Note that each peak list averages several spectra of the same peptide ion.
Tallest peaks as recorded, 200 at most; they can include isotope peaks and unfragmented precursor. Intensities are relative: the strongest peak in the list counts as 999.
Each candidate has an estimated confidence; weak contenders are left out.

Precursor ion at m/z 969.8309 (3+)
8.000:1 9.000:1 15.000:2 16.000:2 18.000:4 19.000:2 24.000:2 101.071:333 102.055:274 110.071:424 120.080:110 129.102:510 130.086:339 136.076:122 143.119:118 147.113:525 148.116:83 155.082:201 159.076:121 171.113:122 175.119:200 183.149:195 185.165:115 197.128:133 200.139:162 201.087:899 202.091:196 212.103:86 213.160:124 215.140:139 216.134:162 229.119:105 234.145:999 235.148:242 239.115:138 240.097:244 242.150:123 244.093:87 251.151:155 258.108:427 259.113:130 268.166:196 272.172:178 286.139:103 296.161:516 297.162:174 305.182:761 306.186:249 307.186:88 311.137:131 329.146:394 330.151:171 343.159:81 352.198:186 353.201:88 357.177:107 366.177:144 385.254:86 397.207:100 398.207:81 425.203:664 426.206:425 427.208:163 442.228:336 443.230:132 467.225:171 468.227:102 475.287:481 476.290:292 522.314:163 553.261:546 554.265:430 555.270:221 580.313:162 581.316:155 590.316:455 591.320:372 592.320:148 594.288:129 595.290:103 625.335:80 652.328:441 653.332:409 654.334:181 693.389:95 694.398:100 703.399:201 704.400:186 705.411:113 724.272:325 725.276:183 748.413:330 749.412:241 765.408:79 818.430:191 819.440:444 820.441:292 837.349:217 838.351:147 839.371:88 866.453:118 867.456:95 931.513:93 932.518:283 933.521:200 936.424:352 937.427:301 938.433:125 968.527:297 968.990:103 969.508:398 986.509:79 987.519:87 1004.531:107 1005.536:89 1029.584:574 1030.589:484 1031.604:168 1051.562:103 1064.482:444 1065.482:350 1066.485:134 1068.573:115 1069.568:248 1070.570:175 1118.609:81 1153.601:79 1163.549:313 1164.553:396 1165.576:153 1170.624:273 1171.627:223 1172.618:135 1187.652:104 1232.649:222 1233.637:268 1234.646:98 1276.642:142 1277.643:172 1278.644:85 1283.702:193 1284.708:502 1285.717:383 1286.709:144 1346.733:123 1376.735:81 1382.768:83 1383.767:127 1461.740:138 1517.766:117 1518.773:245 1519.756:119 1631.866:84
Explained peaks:
Q immonium: 101.071
E immonium: 102.055
H immonium: 110.071
y1: 175.119
y2: 272.172
int VEN: 343.159
int DHL: 366.177
y3: 385.254
y4: 522.314
b6-NH3: 724.272
b6-NH3 iso1: 725.276
y6: 748.413
y6 iso1: 749.412
y7: 819.440
y7 iso1: 820.441
b7-NH3: 837.349
b7-NH3 iso1: 838.351
y8: 932.518
y8 iso1: 933.521
b8-NH3: 936.424
b8-NH3 iso1: 937.427
b8-NH3 iso2: 938.433
y9: 1029.584
y9 iso1: 1030.589
y9 iso2: 1031.604
b9-NH3: 1064.482
b9-NH3 iso1: 1065.482
b9-NH3 iso2: 1066.485
b10-NH3: 1163.549
b10-NH3 iso1: 1164.553
b10-NH3 iso2: 1165.576
y11-NH3: 1170.624
y11-NH3 iso1: 1171.627
y11-NH3 iso2: 1172.618
y11: 1187.652
y12: 1284.708
y12 iso1: 1285.717
y12 iso2: 1286.709
Potential peptides:
1. C[Carbamidomethyl]QTVDHLVQVTVENPGTPIAPEHLPR	85%
Elemental formula: C126H203N37O40S
Monoisotopic mass: 2906.4709 Da
Backbone bonds with an ion: 10 of 25
Order taken from the database: C1-N14, G16-T17, P21-E22

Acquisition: The sample comes from Escherichia coli. Fragmentation was done with HCD.